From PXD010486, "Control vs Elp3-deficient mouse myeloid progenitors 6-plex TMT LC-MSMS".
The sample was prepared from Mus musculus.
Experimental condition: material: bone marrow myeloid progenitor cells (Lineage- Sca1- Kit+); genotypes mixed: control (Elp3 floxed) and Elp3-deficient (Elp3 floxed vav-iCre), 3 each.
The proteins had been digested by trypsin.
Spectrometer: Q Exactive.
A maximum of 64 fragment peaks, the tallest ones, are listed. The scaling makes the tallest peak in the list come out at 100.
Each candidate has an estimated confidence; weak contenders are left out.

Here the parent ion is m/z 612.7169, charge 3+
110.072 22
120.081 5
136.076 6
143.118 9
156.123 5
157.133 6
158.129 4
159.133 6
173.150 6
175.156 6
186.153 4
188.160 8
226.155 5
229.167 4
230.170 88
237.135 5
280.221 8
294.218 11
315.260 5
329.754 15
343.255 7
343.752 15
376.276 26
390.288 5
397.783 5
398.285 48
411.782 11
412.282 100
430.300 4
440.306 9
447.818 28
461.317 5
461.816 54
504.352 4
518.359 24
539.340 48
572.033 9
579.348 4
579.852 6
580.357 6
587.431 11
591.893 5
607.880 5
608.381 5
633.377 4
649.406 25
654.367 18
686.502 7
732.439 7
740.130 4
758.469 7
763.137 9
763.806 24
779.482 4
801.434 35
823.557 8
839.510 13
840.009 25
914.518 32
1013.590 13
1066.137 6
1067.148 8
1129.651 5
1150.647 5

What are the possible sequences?
[TMT6plex]-K[TMT6plex]VHVIFN[Deamidated]YK[TMT6plex]
Conf.: 99%

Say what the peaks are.
376.28 (y(1)), 539.34 (y(2)), 654.37 (y(3)), 801.43 (y(4)), 914.52 (y(5)), 1013.59 (y(6)), 1150.65 (y(7)), 587.43 (b(1)), 294.22 (b(1)++), 686.50 (b(2)), 343.75 (b(2)++), 823.56 (b(3)), 412.28 (b(3)++), 461.82 (b(4)++), 518.36 (b(5)++), 591.89 (b(6)++), 649.41 (b(7)++), 237.14 (VH internal), 110.07 (immonium H), 120.08 (immonium F), 136.08 (immonium Y), 230.17 (intact tag)

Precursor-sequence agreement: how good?
m/z (calc) = 612.7165; error = +0.6 ppm.

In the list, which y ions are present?
y1, y2, y3, y4, y5, y6 and y7.

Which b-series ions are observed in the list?
b1, b2, b3, b4, b5, b6 and b7.

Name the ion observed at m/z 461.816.
m/z 461.816: b(4)++, the first 4 residues (KVHV), charge 2+.